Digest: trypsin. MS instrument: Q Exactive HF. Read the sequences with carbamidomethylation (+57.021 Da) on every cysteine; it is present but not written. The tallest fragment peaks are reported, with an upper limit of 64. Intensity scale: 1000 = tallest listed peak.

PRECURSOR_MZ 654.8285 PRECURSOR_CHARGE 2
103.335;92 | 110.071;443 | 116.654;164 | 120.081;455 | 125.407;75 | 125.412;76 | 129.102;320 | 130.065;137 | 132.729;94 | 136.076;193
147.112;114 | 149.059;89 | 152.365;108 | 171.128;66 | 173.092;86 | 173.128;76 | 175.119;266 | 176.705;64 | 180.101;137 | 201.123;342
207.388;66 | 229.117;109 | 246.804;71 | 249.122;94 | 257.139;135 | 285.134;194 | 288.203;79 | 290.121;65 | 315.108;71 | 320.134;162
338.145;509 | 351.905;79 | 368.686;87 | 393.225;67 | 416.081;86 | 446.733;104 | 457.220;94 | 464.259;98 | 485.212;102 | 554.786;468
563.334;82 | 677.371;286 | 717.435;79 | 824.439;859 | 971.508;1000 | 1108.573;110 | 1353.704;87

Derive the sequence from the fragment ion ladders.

Precursor m/z 654.8285 at 2+ works out to 1307.642 Da neutral mass.

y ions in order from the C-terminus, measured from water plus a proton (19.018):
y1 175.119: +156.101 = R
y3 393.225: +218.106 = tentatively A + F, order unknown
y4 464.259: +71.034 = A
y5 563.334: +99.075 = V
y6 677.371: +114.037 = N
y7 824.439: +147.068 = F
y8 971.508: +147.069 = F
y9 1108.573: +137.065 = H
Last y ion to whole peptide (MH+): 200.08 = tentatively A + E, order unknown

In the b series, reading runs from the N-terminus and begins at a proton (1.007):
b? 338.145: +337.138 = a gap (residues unknown)
b? 485.212: +147.067 = F

Sequence with mass gaps: (200.08 Da)HFFNVA(218.106 Da)R.

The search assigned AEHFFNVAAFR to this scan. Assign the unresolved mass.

AE weighs 200.080, for the gap of 200.08.
AF weighs 218.106, for the gap of 218.106.
Calculated mass 1307.641 Da; observed 1307.642 Da.

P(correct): 0.99
Annotated peaks: 175.119 y1, 393.225 y3, 464.259 y4, 563.334 y5, 677.371 y6, 824.439 y7, 971.508 y8, 1108.573 y9, 554.786 y9^2, 338.145 b3, 485.212 b4, 320.134 b3-H2O, 173.092 a2, 457.220 a4, 257.139 internal-HF-CO, 285.134 internal-HF, 110.071 imm. H, 120.081 imm. F